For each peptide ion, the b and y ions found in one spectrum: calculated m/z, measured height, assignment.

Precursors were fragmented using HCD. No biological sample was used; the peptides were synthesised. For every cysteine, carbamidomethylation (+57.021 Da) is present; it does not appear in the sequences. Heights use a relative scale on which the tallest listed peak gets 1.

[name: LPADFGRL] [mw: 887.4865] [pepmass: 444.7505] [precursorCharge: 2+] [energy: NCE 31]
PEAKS
132.102:0.12 <y(1)>
211.144:0.07 <b(2)>
282.181:0.02 <b(3)>
345.224:0.08 <y(3)>
379.203:0.06 <b(7)²⁺>
388.208:0.93 <y(7)²⁺>
397.208:0.02 <b(4)>
492.293:0.43 <y(4)>
607.320:0.57 <y(5)>
678.357:1.00 <y(6)>
757.399:0.02 <b(7)>
775.410:0.39 <y(7)>

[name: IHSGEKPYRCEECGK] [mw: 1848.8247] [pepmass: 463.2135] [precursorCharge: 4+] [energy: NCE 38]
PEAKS
147.113:0.18 <y(1)>
204.134:0.22 <y(2)>
251.150:0.50 <b(2)>
338.182:0.06 <b(3)>
364.165:0.21 <y(3)>
400.171:0.14 <y(9)³⁺>
469.695:0.06 <y(7)²⁺>
493.208:0.06 <y(4)>
496.230:0.04 <b(12)³⁺>
524.246:0.08 <b(5)>
533.901:0.09 <y(13)³⁺>
551.226:0.29 <y(8)²⁺>
579.587:0.06 <y(14)³⁺>
599.753:1.00 <y(9)²⁺>
663.800:0.05 <y(10)²⁺>
756.832:0.07 <y(12)²⁺>
782.281:0.06 <y(6)>
800.348:0.13 <y(13)²⁺>
938.382:0.04 <y(7)>
1101.445:0.06 <y(8)>
1198.498:0.15 <y(9)>

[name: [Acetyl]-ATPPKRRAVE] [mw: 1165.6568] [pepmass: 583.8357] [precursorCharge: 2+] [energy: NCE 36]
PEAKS
148.060:0.07 <y(1)>
215.103:0.20 <b(2)>
247.129:0.03 <y(2)>
312.155:0.02 <b(3)>
425.256:0.18 <b(7)²⁺>
428.262:0.05 <y(7)²⁺>
460.775:0.24 <b(8)²⁺>
474.267:0.10 <y(4)>
476.788:1.00 <y(8)²⁺>
510.309:0.44 <b(9)²⁺>
527.312:0.13 <y(9)²⁺>
630.368:0.03 <y(5)>
693.404:0.02 <b(6)>
855.516:0.07 <y(7)>
952.569:0.09 <y(8)>

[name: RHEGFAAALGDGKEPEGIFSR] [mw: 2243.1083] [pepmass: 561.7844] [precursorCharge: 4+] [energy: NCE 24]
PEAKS
294.167:0.01 <b(2)>
314.154:0.05 <b(5)²⁺>
349.672:0.23 <b(6)²⁺>
385.191:0.45 <b(7)²⁺>
403.214:0.04 <y(7)²⁺>
409.219:0.07 <y(3)>
420.709:0.56 <b(8)²⁺>
468.909:0.06 <y(13)³⁺>
477.251:0.12 <b(9)²⁺>
480.231:0.01 <b(4)>
505.762:0.04 <b(10)²⁺>
531.783:0.01 <y(9)²⁺>
560.293:0.14 <y(10)²⁺>
563.275:0.02 <b(11)²⁺>
579.325:0.05 <y(5)>
617.807:0.12 <y(11)²⁺>
627.300:0.05 <b(5)>
646.318:1.00 <y(12)²⁺>
698.337:0.09 <b(6)>
702.859:0.37 <y(13)²⁺>
708.367:0.01 <y(6)>
720.355:0.04 <b(14)²⁺>
738.378:0.19 <y(14)²⁺>
769.374:0.11 <b(7)>
773.897:0.08 <y(15)²⁺>
805.420:0.14 <y(7)>
809.415:0.03 <y(16)²⁺>
840.411:0.25 <b(8)>
861.913:0.02 <b(17)²⁺>
934.463:0.05 <y(8)>

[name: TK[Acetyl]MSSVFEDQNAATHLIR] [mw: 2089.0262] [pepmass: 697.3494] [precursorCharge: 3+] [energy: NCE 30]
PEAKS
175.119:0.17 <y(1)>
269.677:0.01 <y(4)²⁺>
272.160:1.00 <b(2)>
288.203:0.12 <y(2)>
320.200:0.03 <y(5)²⁺>
355.719:0.04 <y(6)²⁺>
391.238:0.01 <y(7)²⁺>
401.287:0.14 <y(3)>
403.201:0.25 <b(3)>
448.259:0.03 <y(8)²⁺>
490.233:0.04 <b(4)>
512.288:0.05 <y(9)²⁺>
534.239:0.01 <b(9)²⁺>
538.346:0.19 <y(4)>
569.802:0.09 <y(10)²⁺>
634.323:0.10 <y(11)²⁺>
639.394:0.23 <y(5)>
676.333:0.05 <b(6)>
690.809:0.03 <b(12)²⁺>
707.857:0.33 <y(12)²⁺>
710.431:0.34 <y(6)>
757.392:0.11 <y(13)²⁺>
781.468:0.25 <y(7)>
800.908:0.16 <y(14)²⁺>
823.402:0.03 <b(7)>
844.424:0.41 <y(15)²⁺>
895.511:0.29 <y(8)>
901.923:0.10 <b(16)²⁺>
909.944:0.53 <y(16)²⁺>
1023.569:0.18 <y(9)>
1138.596:0.22 <y(10)>
1267.639:0.18 <y(11)>
1414.707:0.14 <y(12)>
1513.776:0.01 <y(13)>

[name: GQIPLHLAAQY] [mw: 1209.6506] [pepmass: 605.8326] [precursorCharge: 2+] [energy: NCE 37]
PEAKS
182.081:0.16 <y(1)>
186.087:1.00 <b(2)>
299.171:0.05 <b(3)>
310.140:0.02 <y(2)>
396.224:0.01 <b(4)>
646.367:0.05 <b(6)>
702.357:0.04 <y(6)>
759.451:0.03 <b(7)>
830.488:0.04 <b(8)>
901.525:0.04 <b(9)>
912.494:0.05 <y(8)>

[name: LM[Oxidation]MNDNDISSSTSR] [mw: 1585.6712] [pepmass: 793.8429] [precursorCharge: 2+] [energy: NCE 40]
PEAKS
175.119:1.00 <y(1)>
261.127:0.37 <b(2)>
262.151:0.09 <y(2)>
363.199:0.08 <y(3)>
450.231:0.08 <y(4)>
537.263:0.26 <y(5)>
624.295:0.71 <y(6)>
737.379:0.72 <y(7)>
852.406:0.27 <y(8)>
966.449:0.43 <y(9)>
1081.476:0.23 <y(10)>
1195.519:0.28 <y(11)>
1326.559:0.37 <y(12)>

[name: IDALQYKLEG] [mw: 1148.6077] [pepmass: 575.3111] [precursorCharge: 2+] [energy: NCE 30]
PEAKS
205.082:0.07 <y(2)>
229.118:1.00 <b(2)>
300.155:0.99 <b(3)>
318.166:0.05 <y(3)>
369.195:0.02 <y(6)²⁺>
413.239:0.11 <b(4)>
416.732:0.03 <b(7)²⁺>
425.737:0.05 <y(7)²⁺>
446.261:0.29 <y(4)>
461.256:0.02 <y(8)²⁺>
541.298:0.13 <b(5)>
609.324:0.44 <y(5)>
704.361:0.09 <b(6)>
737.383:0.38 <y(6)>
832.456:0.15 <b(7)>
850.467:0.18 <y(7)>
921.504:0.23 <y(8)>
945.540:0.13 <b(8)>
1036.531:0.24 <y(9)>

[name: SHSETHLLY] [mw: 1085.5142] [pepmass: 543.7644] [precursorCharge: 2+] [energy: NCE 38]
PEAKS
182.081:0.15 <y(1)>
225.098:0.92 <b(2)>
295.165:0.15 <y(2)>
312.130:0.09 <b(3)>
340.143:1.00 <b(6)²⁺>
396.685:0.18 <b(7)²⁺>
441.173:0.13 <b(4)>
542.221:0.42 <b(5)>
545.308:0.03 <y(4)>
646.356:0.02 <y(5)>
679.279:0.64 <b(6)>
792.363:0.07 <b(7)>
862.430:0.03 <y(7)>

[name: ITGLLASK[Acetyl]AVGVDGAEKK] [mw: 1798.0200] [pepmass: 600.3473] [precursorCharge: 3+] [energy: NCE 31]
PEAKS
147.113:0.08 <y(1)>
215.139:0.35 <b(2)>
272.160:0.28 <b(3)>
275.208:0.12 <y(2)>
385.245:0.18 <b(4)>
402.217:0.05 <y(8)²⁺>
404.250:0.05 <y(3)>
451.751:0.03 <y(9)²⁺>
498.329:0.02 <b(5)>
532.309:0.26 <y(5)>
569.366:0.02 <b(6)>
572.322:0.09 <y(11)²⁺>
615.838:0.25 <y(12)²⁺>
647.336:0.25 <y(6)>
651.357:0.54 <y(13)²⁺>
707.899:0.62 <y(14)²⁺>
746.404:0.10 <y(7)>
764.441:0.12 <y(15)²⁺>
792.951:1.00 <y(16)²⁺>
803.426:0.83 <y(8)>
826.503:0.02 <b(8)>
843.475:0.75 <y(17)²⁺>
897.540:0.04 <b(9)>
902.494:0.45 <y(9)>
973.531:0.53 <y(10)>
1143.637:0.14 <y(11)>
1230.669:0.29 <y(12)>
1301.706:0.20 <y(13)>
1414.790:0.03 <y(14)>

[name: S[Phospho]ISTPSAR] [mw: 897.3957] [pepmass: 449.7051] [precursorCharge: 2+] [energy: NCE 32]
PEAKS
175.119:0.09 <y(1)>
215.624:0.03 <y(4)²⁺>
246.156:0.01 <y(2)>
266.148:0.01 <y(5)²⁺>
281.090:0.03 <b(2)>
333.188:0.04 <y(3)>
430.241:1.00 <y(4)>
531.289:0.14 <y(5)>
618.321:0.44 <y(6)>

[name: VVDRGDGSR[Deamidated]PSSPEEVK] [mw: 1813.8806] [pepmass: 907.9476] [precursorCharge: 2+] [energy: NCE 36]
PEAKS
147.113:0.53 <y(1)>
199.144:0.08 <b(2)>
246.181:0.57 <y(2)>
375.224:0.24 <y(3)>
470.272:0.16 <b(4)>
472.233:0.10 <b(9)²⁺>
504.266:0.05 <y(4)>
587.291:0.03 <y(11)²⁺>
601.319:1.00 <y(5)>
642.321:0.94 <b(6)>
688.351:0.20 <y(6)>
699.342:0.23 <b(7)>
775.383:0.11 <y(7)>
786.374:0.23 <b(8)>
872.436:1.00 <y(8)>
943.459:0.50 <b(9)>
1127.544:0.14 <b(11)>
1214.576:0.33 <b(12)>
1440.671:0.04 <b(14)>
1569.714:0.05 <b(15)>

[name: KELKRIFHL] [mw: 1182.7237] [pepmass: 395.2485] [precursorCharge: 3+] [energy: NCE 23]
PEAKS
132.102:0.25 <y(1)>
269.161:0.05 <y(2)>
384.758:0.02 <b(6)²⁺>
407.258:0.07 <y(6)²⁺>
416.229:0.02 <y(3)>
458.292:0.04 <b(7)²⁺>
463.800:0.29 <y(7)²⁺>
526.822:0.84 <b(8)²⁺>
528.322:1.00 <y(8)²⁺>
813.509:0.02 <y(6)>